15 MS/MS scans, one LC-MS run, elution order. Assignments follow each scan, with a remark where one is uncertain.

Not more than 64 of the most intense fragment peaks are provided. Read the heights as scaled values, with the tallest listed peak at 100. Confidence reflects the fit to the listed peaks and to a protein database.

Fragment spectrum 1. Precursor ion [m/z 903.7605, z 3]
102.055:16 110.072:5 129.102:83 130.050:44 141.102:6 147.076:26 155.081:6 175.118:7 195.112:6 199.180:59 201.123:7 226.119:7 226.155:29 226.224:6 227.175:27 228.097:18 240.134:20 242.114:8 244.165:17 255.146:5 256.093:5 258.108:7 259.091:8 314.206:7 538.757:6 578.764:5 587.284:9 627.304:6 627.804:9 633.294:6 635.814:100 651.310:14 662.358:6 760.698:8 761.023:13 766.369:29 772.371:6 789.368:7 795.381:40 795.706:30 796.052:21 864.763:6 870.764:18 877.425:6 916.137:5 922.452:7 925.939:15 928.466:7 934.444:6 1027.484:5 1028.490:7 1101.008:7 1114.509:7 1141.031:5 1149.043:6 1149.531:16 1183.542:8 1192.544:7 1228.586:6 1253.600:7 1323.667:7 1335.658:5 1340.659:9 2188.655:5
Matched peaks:
175.118,y1 +R
651.310,y5
922.452,y7 +RD
538.757,y9^2+ +PG
587.284,y10^2+ +P
635.814,y11^2+ +P
1149.531,y21^2+
227.175,b2 +II
314.206,b3 +S
255.146,y2-NH3
633.294,y5-H2O
578.764,y10-NH3^2+
1253.600,y11-NH3
627.304,y11-NH3^2+
934.444,y17-H3PO4^2+
1028.490,y19-H3PO4^2+
1149.043,y22-H3PO4^2+
1192.544,y23-H3PO4^2+
1340.659,b14-H3PO4
199.180,a2
870.764,parent-H3PO4^3+
242.114,int SPG
102.055,imm E
627.804,y11-NH3^2+ isotope
Peptide matches:
1. IISPGSSTPSSTRS(+79.97)PPPGRDESYPR picked at isotope +1 70%
2. IISPGSSTPS(+79.97)STRSPPPGRDESYPR picked at isotope +1 5%
3. IISPGSSTPSS(+79.97)TRSPPPGRDESYPR picked at isotope +1 5%

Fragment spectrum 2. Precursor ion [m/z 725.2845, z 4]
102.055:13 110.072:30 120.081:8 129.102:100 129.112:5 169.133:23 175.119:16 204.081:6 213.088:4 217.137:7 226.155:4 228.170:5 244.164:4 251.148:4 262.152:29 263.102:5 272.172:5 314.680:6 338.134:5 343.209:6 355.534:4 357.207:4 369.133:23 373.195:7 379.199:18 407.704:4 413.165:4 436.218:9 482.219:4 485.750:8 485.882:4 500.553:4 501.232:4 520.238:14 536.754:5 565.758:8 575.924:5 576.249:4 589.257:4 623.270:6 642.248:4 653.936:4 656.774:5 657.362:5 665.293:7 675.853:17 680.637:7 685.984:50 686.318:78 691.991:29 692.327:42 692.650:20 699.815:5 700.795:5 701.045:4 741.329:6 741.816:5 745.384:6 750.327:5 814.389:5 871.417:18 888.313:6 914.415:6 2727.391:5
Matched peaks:
175.119,y1 +R
262.152,y2 +S
520.238,y4 +EE
745.384,y6 +PK
373.195,y6^2+
656.774,y11^2+
369.133,b3 +C(+57.02)AH
482.219,b4 +L
642.248,b5 +C(+57.02)
888.313,b7 +MD
407.704,y7-H3PO4^2+
436.218,y8-H3PO4^2+
485.750,y9-H3PO4^2+
665.293,y12-H3PO4^2+
204.081,a2
102.055,imm E
110.072,imm H
129.112,imm R
Peptide matches:
1. C(+57.02)AHLC(+57.02)MDS(+79.97)VKTSDDEVGS(+79.97)PKEESR picked at isotope +1 50%
2. C(+57.02)AHLC(+57.02)MDSVKTS(+79.97)DDEVGS(+79.97)PKEESR picked at isotope +1 30%
3. C(+57.02)AHLC(+57.02)MDSVKT(+79.97)SDDEVGS(+79.97)PKEESR picked at isotope +1 15%

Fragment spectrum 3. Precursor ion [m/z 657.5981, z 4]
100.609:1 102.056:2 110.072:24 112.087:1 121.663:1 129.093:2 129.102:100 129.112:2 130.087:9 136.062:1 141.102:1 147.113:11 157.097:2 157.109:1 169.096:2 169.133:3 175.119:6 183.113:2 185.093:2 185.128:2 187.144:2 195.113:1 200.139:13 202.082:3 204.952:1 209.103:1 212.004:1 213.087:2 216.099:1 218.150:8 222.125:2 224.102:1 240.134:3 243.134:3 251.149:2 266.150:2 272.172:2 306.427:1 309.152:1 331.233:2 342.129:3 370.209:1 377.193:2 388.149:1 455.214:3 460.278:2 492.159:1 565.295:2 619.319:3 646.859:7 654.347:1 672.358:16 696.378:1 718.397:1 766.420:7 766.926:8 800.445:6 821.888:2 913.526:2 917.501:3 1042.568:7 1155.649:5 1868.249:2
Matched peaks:
147.113,y1 +K
218.150,y2 +A
331.233,y3 +L
460.278,y4 +E
672.358,y6 +PD
800.445,y7 +K
913.526,y8 +I
1042.568,y9 +E
1155.649,y10 +L
646.859,y11^2+ +H
766.420,y14^2+ +PAA
917.501,y17^2+ +SNT
200.139,b2 +AK
129.102,y1-H2O
130.087,y1-NH3
222.125,y4-NH3^2+
654.347,y6-H2O
183.113,b2-NH3
370.209,b4-H3PO4
141.102,int PA-CO
169.096,int PA
185.093,int PD-CO
185.128,int LA
202.082,int SN
209.103,int AH
213.087,int PD
216.099,int NT
240.134,int PAA
243.134,int LE
251.149,int HL
342.129,int PDE
377.193,int PAAH
455.214,int PDEL
619.319,int PAAHLE
102.056,imm E
110.072,imm H
766.926,y14^2+ isotope
Peptide matches:
1. AKTS(+79.97)PVKSNTPAAHLEIKPDELAK picked at isotope +2 65%
2. AKTSPVKSNT(+79.97)PAAHLEIKPDELAK picked at isotope +2 20%
3. AKT(+79.97)SPVKSNTPAAHLEIKPDELAK picked at isotope +2 10%
4. AKTSPVKS(+79.97)NTPAAHLEIKPDELAK picked at isotope +2 5%

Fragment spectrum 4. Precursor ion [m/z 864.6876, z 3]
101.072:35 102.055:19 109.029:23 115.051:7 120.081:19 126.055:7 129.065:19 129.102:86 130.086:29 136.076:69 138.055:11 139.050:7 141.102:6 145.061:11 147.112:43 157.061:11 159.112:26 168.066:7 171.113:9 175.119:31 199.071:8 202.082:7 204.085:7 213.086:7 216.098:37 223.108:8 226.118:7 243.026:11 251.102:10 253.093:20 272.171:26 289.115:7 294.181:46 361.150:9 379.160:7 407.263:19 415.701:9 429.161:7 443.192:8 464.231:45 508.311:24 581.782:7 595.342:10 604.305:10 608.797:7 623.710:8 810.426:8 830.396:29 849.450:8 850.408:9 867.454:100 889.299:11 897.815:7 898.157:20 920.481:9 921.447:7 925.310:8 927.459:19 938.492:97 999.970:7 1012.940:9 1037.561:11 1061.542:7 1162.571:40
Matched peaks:
147.112,y1 +K
294.181,y2 +F
407.263,y3 +L
508.311,y4 +T
595.342,y5 +S
810.426,y7 +SQ
867.454,y8 +G
938.492,y9 +A
1037.561,y10 +V
251.102,b2 +YS
379.160,b3 +Q
925.310,b9
129.102,y1-H2O
130.086,y1-NH3
849.450,y8-H2O
920.481,y9-H2O
361.150,b3-H2O
223.108,a2
115.051,int GG
129.065,int AG
145.061,int GS
171.113,int VA
202.082,int SGG
216.098,int SQ
289.115,int SSGG
101.072,imm Q
120.081,imm F
136.076,imm Y
Peptide matches:
1. YSQGDDDGSSSSGGS(+79.97)SVAGSQSTLFK picked at isotope +1 25%
2. YSQGDDDGSSSSGGSS(+79.97)VAGSQSTLFK picked at isotope +1 20%
3. YSQGDDDGSSS(+79.97)SGGSSVAGSQSTLFK picked at isotope +1 15%
4. YSQGDDDGSSSS(+79.97)GGSSVAGSQSTLFK picked at isotope +1 15%

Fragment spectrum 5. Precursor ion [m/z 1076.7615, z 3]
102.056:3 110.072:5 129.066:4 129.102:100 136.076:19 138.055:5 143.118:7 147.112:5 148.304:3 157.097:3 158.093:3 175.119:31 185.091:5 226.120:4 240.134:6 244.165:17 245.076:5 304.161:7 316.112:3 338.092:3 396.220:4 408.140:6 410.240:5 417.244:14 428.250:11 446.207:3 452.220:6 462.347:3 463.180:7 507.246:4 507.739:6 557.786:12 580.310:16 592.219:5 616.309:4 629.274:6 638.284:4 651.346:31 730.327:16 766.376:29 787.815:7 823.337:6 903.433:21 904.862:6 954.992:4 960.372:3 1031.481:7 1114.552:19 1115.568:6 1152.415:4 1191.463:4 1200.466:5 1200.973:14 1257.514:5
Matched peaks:
175.119,y1 +R
304.161,y2 +E
417.244,y3 +L
580.310,y4 +Y
651.346,y5 +A
766.376,y6 +D
903.433,y7 +H
452.220,y7^2+
1031.481,y8 +Q
638.284,y10^2+ +ED
428.250,b4
616.309,b6 +GM
158.093,y1-NH3
507.246,y8-H2O^2+
507.739,y8-NH3^2+
629.274,y10-H2O^2+
787.815,y13-H3PO4^2+
823.337,y14-H3PO4^2+
904.862,y15-H3PO4^2+
1257.514,y21-H3PO4^2+
410.240,b4-H2O
143.118,a2
157.097,int PS-CO
185.091,int PS
245.076,int DE
408.140,int YDE
446.207,int KEGM
463.180,int PSYD
102.056,imm E
110.072,imm H
136.076,imm Y
Peptide matches:
1. GLKEGMNPSYDEYADS(+79.97)DEDQHDAYLER picked at isotope +1 95%
Residues the ladder does not order: G1-E4, G5-M6, N7-D17, E18-D19

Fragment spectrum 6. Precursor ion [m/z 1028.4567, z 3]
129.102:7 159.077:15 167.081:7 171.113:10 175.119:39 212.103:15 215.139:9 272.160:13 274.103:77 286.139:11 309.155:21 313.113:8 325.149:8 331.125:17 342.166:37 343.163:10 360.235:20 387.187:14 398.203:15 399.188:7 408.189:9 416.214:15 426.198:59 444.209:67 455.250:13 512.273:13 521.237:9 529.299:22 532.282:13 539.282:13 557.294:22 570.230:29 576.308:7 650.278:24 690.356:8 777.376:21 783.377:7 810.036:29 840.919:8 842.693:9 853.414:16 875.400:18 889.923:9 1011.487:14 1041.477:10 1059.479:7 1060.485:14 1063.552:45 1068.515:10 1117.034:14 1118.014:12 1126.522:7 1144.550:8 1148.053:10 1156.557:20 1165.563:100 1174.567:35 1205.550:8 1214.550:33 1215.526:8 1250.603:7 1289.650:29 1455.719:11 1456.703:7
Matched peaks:
175.119,y1 +R
360.235,y3 +GK
576.308,y5 +SE
690.356,y6 +N
853.414,y7 +Y
1063.552,y9 +PI
532.282,y9^2+
1289.650,y11 +PE
159.077,b2 +TG
274.103,b3 +D
387.187,b4 +L
444.209,b5 +G
557.294,b6 +I
1455.719,y13-H3PO4
889.923,y15-H3PO4^2+
1060.485,y18-H3PO4^2+
1214.550,y21-H3PO4^2+
426.198,b5-H2O
539.282,b6-H2O
416.214,a5
529.299,a6
171.113,int LG
212.103,int PN
286.139,int GDL
309.155,int PPN
313.113,int NSE-H2O
331.125,int NSE
343.163,int GDLG
650.278,int PPNPED
Peptide matches:
1. TGDLGIPPNPEDRS(+79.97)PS(+79.97)PEPIYNSEGKR picked at isotope +1 99%
Residues the ladder does not order: T1-G2, P7-S16, P17-E18, P19-I20, S23-E24, G25-K26

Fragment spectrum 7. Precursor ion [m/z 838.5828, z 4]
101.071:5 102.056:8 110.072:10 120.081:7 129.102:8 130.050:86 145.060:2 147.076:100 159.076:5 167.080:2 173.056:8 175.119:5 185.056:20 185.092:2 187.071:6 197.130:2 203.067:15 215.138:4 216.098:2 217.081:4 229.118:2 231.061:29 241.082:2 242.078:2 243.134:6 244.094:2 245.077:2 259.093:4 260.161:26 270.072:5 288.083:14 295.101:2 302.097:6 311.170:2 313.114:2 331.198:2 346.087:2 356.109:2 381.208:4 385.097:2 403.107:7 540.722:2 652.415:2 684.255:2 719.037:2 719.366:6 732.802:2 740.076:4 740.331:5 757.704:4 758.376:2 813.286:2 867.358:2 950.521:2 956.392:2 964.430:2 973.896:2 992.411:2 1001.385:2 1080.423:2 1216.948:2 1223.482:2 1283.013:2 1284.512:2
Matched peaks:
147.076,y1 +Q
260.161,y2 +L
331.198,y3 +A
231.061,b2 +DD
288.083,b3 +G
403.107,b4 +D
130.050,y1-NH3
243.134,y2-NH3
992.411,y18-H3PO4^2+
270.072,b3-H2O
385.097,b4-H2O
813.286,b8-H2O
203.067,a2
145.060,int DG-CO
159.076,int EG-CO
173.056,int DG
187.071,int EG
197.130,int LT-H2O
215.138,int LT
216.098,int QD-CO
217.081,int SE
241.082,int EE-H2O
244.094,int QD
245.077,int DE
259.093,int EE
302.097,int GDE
101.071,imm Q
102.056,imm E
110.072,imm H
Peptide matches:
1. DDGDEEGLLTHSEEELEHS(+79.97)QDTDADDGALQ picked at isotope +1 40%
2. DDGDEEGLLTHSEEELEHSQDT(+79.97)DADDGALQ picked at isotope +1 20%
3. DDGDEEGLLTHS(+79.97)EEELEHSQDTDADDGALQ picked at isotope +1 20%
4. DDGDEEGLLT(+79.97)HSEEELEHSQDTDADDGALQ picked at isotope +1 10%

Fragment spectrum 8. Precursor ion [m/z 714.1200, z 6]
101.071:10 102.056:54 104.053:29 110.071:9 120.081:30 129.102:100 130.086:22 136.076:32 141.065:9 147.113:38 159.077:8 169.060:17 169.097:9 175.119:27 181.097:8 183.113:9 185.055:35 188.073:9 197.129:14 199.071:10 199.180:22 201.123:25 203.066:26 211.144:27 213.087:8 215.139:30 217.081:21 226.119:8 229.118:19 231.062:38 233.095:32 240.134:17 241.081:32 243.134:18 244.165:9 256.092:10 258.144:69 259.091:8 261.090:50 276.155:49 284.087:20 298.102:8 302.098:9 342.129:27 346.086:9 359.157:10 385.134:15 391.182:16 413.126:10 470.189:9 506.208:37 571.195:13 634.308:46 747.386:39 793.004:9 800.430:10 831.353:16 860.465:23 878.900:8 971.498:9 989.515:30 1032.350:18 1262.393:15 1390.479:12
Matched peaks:
147.113,y1 +K
276.155,y2 +E
391.182,y3 +D
506.208,y4 +D
634.308,y5 +K
747.386,y6 +I
860.465,y7 +L
989.515,y8 +E
831.353,y21^3+
261.090,b2 +ME
129.102,y1-H2O
130.086,y1-NH3
258.144,y2-H2O
971.498,y8-H2O
1032.350,b11-H3PO4
233.095,a2
302.098,int ADD
346.086,int DDD
359.157,int KDD
101.071,imm Q
102.056,imm E
104.053,imm M
Peptide matches:
1. MESEGGADDS(+79.97)AEEGDLLDDDDNEDRGDDQLELIKDDEK picked at isotope +2 45%
2. MES(+79.97)EGGADDSAEEGDLLDDDDNEDRGDDQLELIKDDEK picked at isotope +2 30%
3. MESEGGADDS(+79.97)AEEGDLLDDDDN(+0.98)EDRGDDQLELIKDDEK picked at isotope +1 15%

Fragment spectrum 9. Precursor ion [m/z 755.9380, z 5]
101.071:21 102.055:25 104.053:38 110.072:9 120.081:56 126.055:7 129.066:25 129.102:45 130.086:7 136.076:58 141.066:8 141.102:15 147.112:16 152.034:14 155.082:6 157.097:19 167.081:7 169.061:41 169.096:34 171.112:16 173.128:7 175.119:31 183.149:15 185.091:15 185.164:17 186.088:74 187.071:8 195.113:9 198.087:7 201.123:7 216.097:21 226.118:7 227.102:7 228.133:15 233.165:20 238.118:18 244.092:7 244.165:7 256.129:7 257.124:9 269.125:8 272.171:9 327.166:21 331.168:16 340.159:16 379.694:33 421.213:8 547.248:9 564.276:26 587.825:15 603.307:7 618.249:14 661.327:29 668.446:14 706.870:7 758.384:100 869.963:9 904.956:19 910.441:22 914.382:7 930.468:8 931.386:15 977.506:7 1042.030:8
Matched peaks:
175.119,y1 +R
564.276,y4 +PYE
661.327,y5 +P
331.168,y5^2+
758.384,y6 +P
379.694,y6^2+
186.088,b2 +GQ
340.159,b4 +PG
931.386,b10
547.248,y4-NH3
421.213,y7-H3PO4^2+
169.061,b2-NH3
129.066,int GA
155.082,int PG
157.097,int PS-CO
167.081,int PS-H2O
171.112,int AV
173.128,int LS-CO
185.091,int PS
195.113,int PP
198.087,int SQ-H2O
201.123,int LS
216.097,int SQ
226.118,int QP
228.133,int GAV
238.118,int PSA-H2O
244.092,int DGA
256.129,int PSA
257.124,int AGQ
269.125,int PGN
327.166,int PSAA
603.307,int PSAAYL
618.249,int PGNAYD
101.071,imm Q
102.055,imm E
104.053,imm M
136.076,imm Y
Peptide matches:
1. GQPGNAYDGAGQPSAAYLSMSQGAVANANST(+79.97)PPPYER picked at isotope +1 35%
2. GQPGNAYDGAGQPSAAY(+79.97)LSMSQGAVANANSTPPPYER picked at isotope +1 5%
3. GQPGNAYDGAGQPSAAYLSMSQGAVANANS(+79.97)TPPPYER picked at isotope +1 5%
4. GQPGNAYDGAGQPS(+79.97)AAYLSMSQGAVANANSTPPPYER picked at isotope +1 5%

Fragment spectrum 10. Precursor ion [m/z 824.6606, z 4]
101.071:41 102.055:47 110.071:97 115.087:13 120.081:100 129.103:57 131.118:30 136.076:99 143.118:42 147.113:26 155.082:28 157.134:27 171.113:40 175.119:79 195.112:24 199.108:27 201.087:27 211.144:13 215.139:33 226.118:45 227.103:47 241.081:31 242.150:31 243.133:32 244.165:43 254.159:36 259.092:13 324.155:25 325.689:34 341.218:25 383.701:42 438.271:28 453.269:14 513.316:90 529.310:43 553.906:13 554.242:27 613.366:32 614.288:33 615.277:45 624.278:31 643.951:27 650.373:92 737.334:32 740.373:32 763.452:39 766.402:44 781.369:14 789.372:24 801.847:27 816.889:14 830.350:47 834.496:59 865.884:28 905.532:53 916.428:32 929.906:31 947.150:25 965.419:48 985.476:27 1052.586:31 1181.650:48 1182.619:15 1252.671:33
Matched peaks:
175.119,y1 +R
513.316,y5
650.373,y6 +H
325.689,y6^2+
763.452,y7 +L
834.496,y8 +A
905.532,y9 +A
453.269,y9^2+
1052.586,y10 +F
1181.650,y11 +E
1252.671,y12 +A
254.159,b2 +RP
624.278,b11^2+
737.334,b13^2+ +PE
801.847,b14^2+ +E
830.350,b15^2+ +G
553.906,b15^3+
865.884,b16^2+ +A
929.906,b17^2+ +Q
965.419,b18^2+ +A
643.951,b18^3+
766.402,b7-H3PO4
383.701,b7-H3PO4^2+
615.277,b11-H2O^2+
781.369,b15-H3PO4^2+
816.889,b16-H3PO4^2+
916.428,b18-H3PO4^2+
155.082,int PG
171.113,int TP-CO
199.108,int TP
201.087,int AE
226.118,int GPA
227.103,int PE
241.081,int EE-H2O
259.092,int EE
101.071,imm Q
102.055,imm E
110.071,imm H
120.081,imm F
554.242,b15^3+ isotope
Peptide matches:
1. RPAERSS(+79.97)PGQTPEEGAQALAEFAALHGPALR picked at isotope +1 75%
2. RPAERS(+79.97)SPGQTPEEGAQALAEFAALHGPALR picked at isotope +1 20%

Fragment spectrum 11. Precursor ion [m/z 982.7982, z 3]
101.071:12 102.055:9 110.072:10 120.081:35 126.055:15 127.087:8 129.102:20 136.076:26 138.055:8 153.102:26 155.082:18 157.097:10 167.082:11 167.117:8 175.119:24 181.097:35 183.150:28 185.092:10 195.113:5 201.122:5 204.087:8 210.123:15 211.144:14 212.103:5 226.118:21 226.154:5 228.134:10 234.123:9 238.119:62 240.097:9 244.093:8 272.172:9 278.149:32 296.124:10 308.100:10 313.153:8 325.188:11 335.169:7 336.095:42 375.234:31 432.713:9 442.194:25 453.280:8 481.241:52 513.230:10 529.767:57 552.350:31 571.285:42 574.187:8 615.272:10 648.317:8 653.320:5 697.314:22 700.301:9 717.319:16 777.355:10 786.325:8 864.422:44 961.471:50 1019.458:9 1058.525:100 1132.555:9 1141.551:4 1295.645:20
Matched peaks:
175.119,y1 +R
375.234,y3 +SL
653.320,y5 +YD
864.422,y7 +PN
432.713,y7^2+
961.471,y8 +P
481.241,y8^2+
1058.525,y9 +P
529.767,y9^2+
697.314,y12^2+ +PGT(+79.97)
185.092,b2 +SP
717.319,b7
1141.551,y10-H3PO4
571.285,y10-H3PO4^2+
1295.645,y12-H3PO4
648.317,y12-H3PO4^2+
167.082,b2-H2O
700.301,b7-NH3
157.097,a2
127.087,int GP-CO
155.082,int GP
167.117,int PP-CO
183.150,int LP-CO
195.113,int PP
201.122,int SL
211.144,int LP
212.103,int PN
313.153,int PNT
336.095,int PGT(+79.97)
442.194,int PSEQ
513.230,int PSEQA
101.071,imm Q
102.055,imm E
136.076,imm Y
Peptide matches:
1. SPNTGPYPSEQALPIPGT(+79.97)PPPNYDSLR picked at isotope +1 90%
Residues the ladder does not order: S1-P2, N3-Y7, P8-I15, P16-T18, P21-N22, Y23-D24, S25-L26

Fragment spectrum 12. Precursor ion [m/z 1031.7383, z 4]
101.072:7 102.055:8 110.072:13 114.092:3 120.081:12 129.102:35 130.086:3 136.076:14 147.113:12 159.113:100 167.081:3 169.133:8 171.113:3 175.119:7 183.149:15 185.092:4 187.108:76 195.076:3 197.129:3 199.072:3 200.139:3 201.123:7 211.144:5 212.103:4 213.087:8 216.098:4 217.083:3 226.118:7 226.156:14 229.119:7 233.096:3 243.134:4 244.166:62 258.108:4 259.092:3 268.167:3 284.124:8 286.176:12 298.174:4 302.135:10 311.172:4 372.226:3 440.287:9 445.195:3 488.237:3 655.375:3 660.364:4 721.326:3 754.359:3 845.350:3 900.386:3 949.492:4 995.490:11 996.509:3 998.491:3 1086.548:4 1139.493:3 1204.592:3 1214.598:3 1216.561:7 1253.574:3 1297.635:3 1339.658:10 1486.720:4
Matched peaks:
147.113,y1 +K
244.166,y2 +P
440.287,y4 +PV
655.375,y6 +TN
1339.658,y12
1486.720,y13 +F
995.490,y18^2+
187.108,b2 +SV
286.176,b3 +V
488.237,b5 +SD
129.102,y1-H2O
130.086,y1-NH3
226.156,y2-H2O
268.167,b3-H2O
1297.635,b13-H2O
159.113,a2
169.133,int VP-CO
183.149,int PL-CO
185.092,int PD-CO
197.129,int VP
201.123,int LS
211.144,int PL
212.103,int NP
213.087,int PD
216.098,int TN
229.119,int DL
243.134,int LE
284.124,int VSD-H2O
298.174,int PLS
302.135,int VSD
311.172,int NPV
445.195,int SDLE
102.055,imm E
110.072,imm H
120.081,imm F
Peptide matches:
1. SVVSDLEADDVKGS(+79.97)VPLSSS(+79.97)PPATHFPDETEITNPVPK picked at isotope +2 30%
2. SVVSDLEADDVKGSVPLS(+79.97)SS(+79.97)PPATHFPDETEITNPVPK picked at isotope +2 15%
3. SVVSDLEADDVKGSVPLSS(+79.97)S(+79.97)PPATHFPDETEITNPVPK picked at isotope +2 10%
4. SVVSDLEADDVKGS(+79.97)VPLSS(+79.97)SPPATHFPDETEITNPVPK picked at isotope +2 5%

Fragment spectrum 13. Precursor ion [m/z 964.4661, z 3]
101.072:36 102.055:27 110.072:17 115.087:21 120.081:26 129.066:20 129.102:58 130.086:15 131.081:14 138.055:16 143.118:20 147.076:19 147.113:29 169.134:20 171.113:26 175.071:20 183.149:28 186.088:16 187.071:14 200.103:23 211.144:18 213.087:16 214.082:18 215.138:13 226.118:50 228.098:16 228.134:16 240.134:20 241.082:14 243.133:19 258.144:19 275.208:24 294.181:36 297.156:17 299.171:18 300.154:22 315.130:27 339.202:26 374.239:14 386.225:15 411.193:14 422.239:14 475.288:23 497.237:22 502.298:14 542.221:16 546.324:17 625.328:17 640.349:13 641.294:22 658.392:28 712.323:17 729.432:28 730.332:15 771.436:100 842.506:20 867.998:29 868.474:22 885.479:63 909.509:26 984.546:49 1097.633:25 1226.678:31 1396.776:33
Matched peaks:
147.113,y1 +K
275.208,y2 +K
475.288,y4 +AE
546.324,y5 +A
771.436,y7 +PQ
386.225,y7^2+
885.479,y8 +N
984.546,y9 +V
1097.633,y10 +I
1226.678,y11 +E
1396.776,y13 +GL
867.998,y16^2+ +PLQ
175.071,b2 +SS
129.102,y1-H2O
130.086,y1-NH3
909.509,y17-H3PO4^2+
214.082,b3-H2O
315.130,b4-H2O
730.332,b9-H3PO4
147.076,a2
240.134,int SVA-H2O
258.144,int SVA
297.156,int PQA
299.171,int LQG
300.154,int GLE
339.202,int PLQ
497.237,int PQAAE
625.328,int PQAAEK
101.072,imm Q
102.055,imm E
120.081,imm F
Peptide matches:
1. SSGTAS(+79.97)SVAFT(+79.97)PLQGLEIVNPQAAEKK picked at isotope +1 35%
2. SSGTASS(+79.97)VAFT(+79.97)PLQGLEIVNPQAAEKK picked at isotope +1 35%
3. SSGT(+79.97)ASSVAFT(+79.97)PLQGLEIVNPQAAEKK picked at isotope +1 15%
4. SS(+79.97)GTASSVAFT(+79.97)PLQGLEIVNPQAAEKK picked at isotope +1 5%

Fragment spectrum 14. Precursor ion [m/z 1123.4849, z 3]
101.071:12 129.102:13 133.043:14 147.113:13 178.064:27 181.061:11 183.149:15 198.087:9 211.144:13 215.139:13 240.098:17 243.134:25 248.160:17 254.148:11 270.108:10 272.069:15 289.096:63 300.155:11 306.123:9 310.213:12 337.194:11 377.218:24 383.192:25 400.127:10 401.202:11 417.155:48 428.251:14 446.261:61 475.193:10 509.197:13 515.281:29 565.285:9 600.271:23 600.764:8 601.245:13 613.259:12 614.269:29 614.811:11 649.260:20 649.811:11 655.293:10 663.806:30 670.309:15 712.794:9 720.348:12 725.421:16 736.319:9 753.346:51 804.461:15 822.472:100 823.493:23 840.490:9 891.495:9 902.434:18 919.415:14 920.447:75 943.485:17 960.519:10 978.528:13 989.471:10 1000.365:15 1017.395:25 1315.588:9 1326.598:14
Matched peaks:
147.113,y1 +K
248.160,y2 +T
446.261,y4 +PT
613.259,y5 +S(+79.97)
920.447,y8 +PPL
289.096,b2 +C(+57.02)Q
417.155,b3 +Q
670.309,b5 +PR
712.794,b11^2+
129.102,y1-H2O
428.251,y4-H2O
515.281,y5-H3PO4
725.421,y7-H3PO4
822.472,y8-H3PO4
902.434,y8-H2O
989.471,y9-H3PO4
272.069,b2-NH3
400.127,b3-NH3
753.346,b6-H3PO4
1017.395,b8-H3PO4
509.197,b8-H3PO4^2+
614.269,b10-H3PO4^2+
1326.598,b11-H3PO4
663.806,b11-H3PO4^2+
720.348,b12-H3PO4^2+
133.043,a1
183.149,int PL-CO
211.144,int PL
215.139,int TI
243.134,int LE
300.155,int LEG
310.213,int PLV
401.202,int LEGT
475.193,int PS(+79.97)PL
101.071,imm Q
Peptide matches:
1. C(+57.02)QQPRT(+79.97)PS(+79.97)PLVLEGTIEQSS(+79.97)PPLS(+79.97)PTTK 90%
2. C(+57.02)QQPRT(+79.97)PS(+79.97)PLVLEGTIEQS(+79.97)SPPLS(+79.97)PTTK 5%
Residues the ladder does not order: C1-Q2, P4-R5, T6-V11, L12-S20, P21-L23, P25-T26

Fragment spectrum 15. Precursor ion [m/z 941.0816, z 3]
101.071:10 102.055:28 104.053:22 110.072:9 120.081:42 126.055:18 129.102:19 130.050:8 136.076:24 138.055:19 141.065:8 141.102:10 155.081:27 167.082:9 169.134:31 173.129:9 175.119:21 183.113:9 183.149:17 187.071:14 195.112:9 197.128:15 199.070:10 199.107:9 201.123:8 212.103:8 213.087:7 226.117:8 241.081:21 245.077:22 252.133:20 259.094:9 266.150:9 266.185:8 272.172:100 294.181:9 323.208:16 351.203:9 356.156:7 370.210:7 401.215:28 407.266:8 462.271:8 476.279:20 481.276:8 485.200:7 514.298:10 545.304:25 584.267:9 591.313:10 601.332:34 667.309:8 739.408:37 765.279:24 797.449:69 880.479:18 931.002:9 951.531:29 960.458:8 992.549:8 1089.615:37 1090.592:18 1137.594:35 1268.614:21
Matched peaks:
175.119,y1 +R
272.172,y2 +P
401.215,y3 +E
514.298,y4 +I
601.332,y5 +S
797.449,y7 +PV
960.458,y8-H2O
951.531,y9-H3PO4
1137.594,y11-H3PO4
931.002,y18-H3PO4^2+
199.070,b2-NH3
356.156,b4-H3PO4
485.200,b5-H3PO4
584.267,b6-H3PO4
765.279,b7-H3PO4
294.181,int PPV
407.266,int PPVL
102.055,imm E
104.053,imm M
Peptide matches:
1. TNS(+79.97)AEVT(+79.97)PPVLSVMGEAT(+79.97)PVSIEPR 70%
2. T(+79.97)NSAEVT(+79.97)PPVLSVMGEAT(+79.97)PVSIEPR 20%
3. TNS(+79.97)AEVTPPVLS(+79.97)VMGEAT(+79.97)PVSIEPR 5%

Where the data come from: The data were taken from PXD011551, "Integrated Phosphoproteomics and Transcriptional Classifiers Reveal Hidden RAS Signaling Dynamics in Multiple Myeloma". In terms of species, the sample is from Homo sapiens. The sample: health: multiple myeloma; strain: MM.1S; extract: phosphopeptide enrichment (Fe3+-IMAC). Proteins were subjected to digestion with trypsin. Peptides were fragmented with HCD and the spectra were recorded on Q Exactive Plus.